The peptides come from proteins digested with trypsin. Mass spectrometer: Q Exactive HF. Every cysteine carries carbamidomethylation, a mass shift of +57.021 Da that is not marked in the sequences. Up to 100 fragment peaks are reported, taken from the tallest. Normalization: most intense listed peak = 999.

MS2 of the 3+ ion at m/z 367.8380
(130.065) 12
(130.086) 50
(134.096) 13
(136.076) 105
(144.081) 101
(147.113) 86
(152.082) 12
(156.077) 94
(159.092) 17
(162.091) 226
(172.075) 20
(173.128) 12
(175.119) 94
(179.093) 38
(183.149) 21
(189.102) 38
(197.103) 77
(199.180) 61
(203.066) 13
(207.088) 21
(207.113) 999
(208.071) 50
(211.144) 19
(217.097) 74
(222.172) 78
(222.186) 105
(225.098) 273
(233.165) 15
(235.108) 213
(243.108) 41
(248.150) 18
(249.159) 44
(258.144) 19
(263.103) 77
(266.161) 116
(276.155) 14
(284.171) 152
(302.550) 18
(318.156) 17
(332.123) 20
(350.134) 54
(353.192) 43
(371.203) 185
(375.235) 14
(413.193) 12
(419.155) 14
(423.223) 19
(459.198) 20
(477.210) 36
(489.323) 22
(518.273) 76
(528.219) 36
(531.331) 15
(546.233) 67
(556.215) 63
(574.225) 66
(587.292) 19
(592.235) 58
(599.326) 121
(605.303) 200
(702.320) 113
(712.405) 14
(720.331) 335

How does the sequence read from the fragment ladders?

The precursor m/z of 367.8380 at charge 3+ translates to a neutral mass of 1100.492 Da.

y ladder from the C-terminus, baseline water + proton = 19.018:
y1 147.113: +128.095 = K
y2 284.171: +137.058 = H
y3 371.203: +87.032 = S
y4 518.273: +147.070 = F
y5 605.303: +87.030 = S
y6 720.331: +115.028 = D
Remaining mass between the last y ion and MH+: 381.17 = an unread stretch

Putting the steps together: {381.17}DSFSHK. This is not a full sequence.

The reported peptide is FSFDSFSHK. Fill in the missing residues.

The gap of 381.17 is FSF, calculated 381.169.
The whole peptide comes to 1100.493 Da, against 1100.492 measured.

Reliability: 99%
Assignments: [(207.11, "a2"), (720.33, "y6"), (225.10, "internal SH"), (235.11, "b2"), (605.30, "y5"), (371.20, "y3"), (284.17, "y2"), (266.16, "y2-H2O"), (702.32, "y6-H2O"), (147.11, "y1"), (263.10, "internal FD"), (197.10, "internal SH-CO"), (518.27, "y4"), (217.10, "b2-H2O"), (350.13, "internal SFD"), (130.09, "y1-NH3"), (353.19, "y3-H2O"), (207.09, "internal SH-H2O"), (459.20, "internal SFSH"), (332.12, "internal SFD-H2O"), (587.29, "y5-H2O"), (203.07, "internal DS")]